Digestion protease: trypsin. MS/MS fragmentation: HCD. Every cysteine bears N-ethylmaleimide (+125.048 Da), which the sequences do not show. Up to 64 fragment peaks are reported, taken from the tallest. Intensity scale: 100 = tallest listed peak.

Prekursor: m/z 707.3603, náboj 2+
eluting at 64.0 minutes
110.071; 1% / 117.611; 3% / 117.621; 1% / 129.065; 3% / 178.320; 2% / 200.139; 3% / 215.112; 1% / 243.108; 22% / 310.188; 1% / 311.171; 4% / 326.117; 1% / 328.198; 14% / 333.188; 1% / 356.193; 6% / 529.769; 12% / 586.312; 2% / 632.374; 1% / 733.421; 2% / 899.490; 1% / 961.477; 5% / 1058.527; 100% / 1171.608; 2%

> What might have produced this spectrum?
GANIPCTSLVTGR, 0.99

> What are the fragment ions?
y9 at 1058.527 | b3 at 243.108 | a4 at 328.198 | y9(2+) at 529.769 | b4 at 356.193 | y8 at 961.477 | b2 at 129.065 | y7 at 733.421 | y10 at 1171.608 | y10(2+) at 586.312 | y3 at 333.188 | y6 at 632.374 | a3 at 215.112 | internal PC at 326.117

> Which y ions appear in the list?
y3, y6, y7, y8, y9 and y10.

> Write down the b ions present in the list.
b2, b3 and b4.

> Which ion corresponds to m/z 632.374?
m/z: 632.374 | Ion: y6 | Description: the last 6 residues (SLVTGR), charge 1+